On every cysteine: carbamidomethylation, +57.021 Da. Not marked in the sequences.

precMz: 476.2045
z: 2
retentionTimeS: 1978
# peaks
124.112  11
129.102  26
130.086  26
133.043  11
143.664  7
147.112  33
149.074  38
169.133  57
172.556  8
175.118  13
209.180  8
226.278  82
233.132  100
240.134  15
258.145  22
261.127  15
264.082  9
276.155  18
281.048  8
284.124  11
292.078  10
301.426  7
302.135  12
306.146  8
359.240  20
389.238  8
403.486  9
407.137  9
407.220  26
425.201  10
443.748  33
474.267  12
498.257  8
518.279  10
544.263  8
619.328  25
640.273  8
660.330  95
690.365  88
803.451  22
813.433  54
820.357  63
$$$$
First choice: MCGEDAIR
Match confidence: strong
Formula: C36H62N12O14S2
Calculated monoisotopic mass: 950.3950 Da
Precursor mass error: -0.6 ppm
Explained intensity: 22%
Cleavages seen: 5 of 7
Protein's organism: Chlamydomonas reinhardtii
Fragment assignments: 133.043 [immonium C(cam)]; 175.118 [y1]; 264.082 [a2]; 292.078 [b2]; 359.240 [y3]; 474.267 [y4]; 660.330 [y6]; 820.357 [y7]

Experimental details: Species listed for the study: Synechocystis sp. PCC 6803 and Chlamydomonas reinhardtii. The sample: extract: co-immunoprecipitation eluate, in-gel trypsin digest. The peptides come from proteins digested with trypsin. The data were collected using HCD fragmentation.